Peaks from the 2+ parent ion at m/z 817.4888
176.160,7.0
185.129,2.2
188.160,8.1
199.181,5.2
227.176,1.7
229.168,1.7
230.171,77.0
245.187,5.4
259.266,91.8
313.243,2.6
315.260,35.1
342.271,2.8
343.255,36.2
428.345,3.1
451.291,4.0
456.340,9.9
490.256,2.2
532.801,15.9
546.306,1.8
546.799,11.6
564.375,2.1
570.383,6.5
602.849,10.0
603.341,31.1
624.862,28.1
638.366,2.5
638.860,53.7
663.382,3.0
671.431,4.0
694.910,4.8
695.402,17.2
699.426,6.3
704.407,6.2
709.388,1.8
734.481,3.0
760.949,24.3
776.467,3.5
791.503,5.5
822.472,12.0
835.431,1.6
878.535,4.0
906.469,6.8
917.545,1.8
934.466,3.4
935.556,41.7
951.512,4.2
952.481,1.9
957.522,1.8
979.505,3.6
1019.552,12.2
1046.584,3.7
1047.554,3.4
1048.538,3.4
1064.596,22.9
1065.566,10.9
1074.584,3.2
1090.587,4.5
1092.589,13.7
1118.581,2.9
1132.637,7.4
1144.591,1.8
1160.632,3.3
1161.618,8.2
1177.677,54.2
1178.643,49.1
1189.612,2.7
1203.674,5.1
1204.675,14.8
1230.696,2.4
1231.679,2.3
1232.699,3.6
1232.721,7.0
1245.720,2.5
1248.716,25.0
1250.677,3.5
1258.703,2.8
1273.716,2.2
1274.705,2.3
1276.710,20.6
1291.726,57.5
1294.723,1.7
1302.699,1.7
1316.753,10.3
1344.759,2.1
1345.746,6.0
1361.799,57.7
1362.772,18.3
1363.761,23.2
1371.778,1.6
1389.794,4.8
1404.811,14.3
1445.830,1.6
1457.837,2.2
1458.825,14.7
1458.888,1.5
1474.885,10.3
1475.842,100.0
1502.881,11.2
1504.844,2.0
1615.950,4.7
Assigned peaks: no assignments
Rank 1: unassigned

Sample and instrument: The sample was taken from Bacillus subtilis PY79. The sample: strain: PY79; material: mature spores; extract: high pH reversed-phase peptide fraction; fraction: 5. Enzymatic digestion was performed using trypsin. Instrument | Orbitrap Fusion.